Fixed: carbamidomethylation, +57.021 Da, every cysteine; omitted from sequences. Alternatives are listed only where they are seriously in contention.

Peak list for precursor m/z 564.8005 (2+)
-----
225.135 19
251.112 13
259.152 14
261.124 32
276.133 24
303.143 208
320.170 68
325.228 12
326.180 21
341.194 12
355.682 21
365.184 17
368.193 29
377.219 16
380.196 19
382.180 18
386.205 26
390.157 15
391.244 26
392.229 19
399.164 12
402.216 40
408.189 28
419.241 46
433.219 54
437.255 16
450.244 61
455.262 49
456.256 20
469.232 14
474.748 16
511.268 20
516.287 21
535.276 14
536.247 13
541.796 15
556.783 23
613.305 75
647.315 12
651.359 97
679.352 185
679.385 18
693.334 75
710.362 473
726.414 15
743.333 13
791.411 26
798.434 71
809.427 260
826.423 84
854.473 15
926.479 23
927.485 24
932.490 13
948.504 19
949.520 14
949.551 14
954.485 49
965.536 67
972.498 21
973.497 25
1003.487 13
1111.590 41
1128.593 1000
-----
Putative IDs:
- YRVPYFQR: confident
Modified residues: none | Theoretical neutral mass: 1127.5876 Da | Bonds covered: 7 of 7 | Order taken from the database: none
Peak assignments:
- 450.244: y3 +FQR
- 613.305: y4 +Y
- 710.362: y5 +P
- 355.682: y5^2
- 809.427: y6 +V
- 965.536: y7 +R
- 320.170: b2 +YR
- 419.241: b3 +V
- 516.287: b4 +P
- 679.352: b5 +Y
- 826.423: b6 +F
- 954.485: b7 +Q
- 433.219: y3-NH3
- 693.334: y5-NH3
- 948.504: y7-NH3
- 474.748: y7-NH3^2
- 303.143: b2-NH3
- 402.216: b3-NH3
- 469.232: b7-NH3^2
- 391.244: a3
- 651.359: a5
- 926.479: a7
- 1128.593: parent
- 261.124: internal-PY
- 276.133: internal-FQ
- 408.189: internal-PYF
- 536.247: internal-PYFQ
- 927.485: a7+i

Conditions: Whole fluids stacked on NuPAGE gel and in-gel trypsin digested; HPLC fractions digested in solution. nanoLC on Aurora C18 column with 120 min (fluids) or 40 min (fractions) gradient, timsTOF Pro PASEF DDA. Proteolysis was carried out with trypsin. Data acquired on timsTOF Pro.